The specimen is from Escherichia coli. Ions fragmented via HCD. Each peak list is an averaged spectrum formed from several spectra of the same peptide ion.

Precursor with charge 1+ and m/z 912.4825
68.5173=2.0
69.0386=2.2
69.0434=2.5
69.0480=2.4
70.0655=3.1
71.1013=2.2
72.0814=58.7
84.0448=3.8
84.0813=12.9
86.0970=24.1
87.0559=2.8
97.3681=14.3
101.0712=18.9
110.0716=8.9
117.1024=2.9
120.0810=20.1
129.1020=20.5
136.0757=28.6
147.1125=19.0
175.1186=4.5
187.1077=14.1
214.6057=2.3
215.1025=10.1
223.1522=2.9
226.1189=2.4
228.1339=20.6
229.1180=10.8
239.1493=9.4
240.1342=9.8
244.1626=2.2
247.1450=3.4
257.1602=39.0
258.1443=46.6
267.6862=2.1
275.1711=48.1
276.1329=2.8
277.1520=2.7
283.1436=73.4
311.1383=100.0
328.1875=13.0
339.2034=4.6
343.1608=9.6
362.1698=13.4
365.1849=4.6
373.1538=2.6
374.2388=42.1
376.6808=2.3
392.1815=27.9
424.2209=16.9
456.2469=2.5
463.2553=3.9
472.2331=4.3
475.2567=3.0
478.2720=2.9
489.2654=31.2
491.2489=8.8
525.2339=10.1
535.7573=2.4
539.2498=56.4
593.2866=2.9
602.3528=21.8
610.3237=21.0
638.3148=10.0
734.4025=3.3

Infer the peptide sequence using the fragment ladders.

With m/z 912.4825 and charge 1+, the precursor has a neutral mass of 911.475 Da.

With water plus a proton (19.018) as the starting point, the y ladder from the C-terminus reads:
y1 147.1125: +128.0947 = K
y2 275.1711: +128.0586 = Q
y3 374.2388: +99.0677 = V
y4 489.2654: +115.0266 = D
y5 602.3528: +113.0874 = L/I
Intact peptide (MH+) less the final y ion: 310.13 = a gap (could be F + Y, in either order)

Start at 1.007 (a proton) and follow the b series from the N-terminus:
b2 311.1383: +310.1310 = a gap (could be F + Y, in either order)
b3 424.2209: +113.0826 = L/I
b4 539.2498: +115.0289 = D
b5 638.3148: +99.0650 = V
Spacing between the final b ion and MH+ minus water: 256.16 = a gap (could be K + Q, in either order)

These steps get as far as [gap 310.1310]LDVQK, leaving the gaps open. Each L may be isoleucine.

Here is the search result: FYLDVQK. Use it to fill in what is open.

310.1310 = FY (calculated 310.132)
Peptide mass: 911.475 Da (calculated).

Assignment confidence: 0.99
Fragment matches: [(72.0814, "imm. V"), (84.0448, "imm. Q-17"), (84.0813, "imm. K-17"), (86.0970, "imm. L/I"), (101.0712, "imm. Q"), (120.0810, "imm. F"), (129.1020, "y1-18"), (136.0757, "imm. Y"), (147.1125, "y1"), (187.1077, "internal-DV-28"), (215.1025, "internal-DV"), (228.1339, "internal-VQ"), (229.1180, "internal-LD"), (257.1602, "y2-18"), (275.1711, "y2"), (277.1520, "internal-YL"), (283.1436, "a2"), (311.1383, "b2"), (328.1875, "internal-LDV"), (343.1608, "internal-DVQ"), (374.2388, "y3"), (392.1815, "internal-YLD"), (424.2209, "b3"), (456.2469, "internal-LDVQ"), (489.2654, "y4"), (491.2489, "internal-YLDV"), (539.2498, "b4"), (602.3528, "y5"), (610.3237, "a5"), (638.3148, "b5")]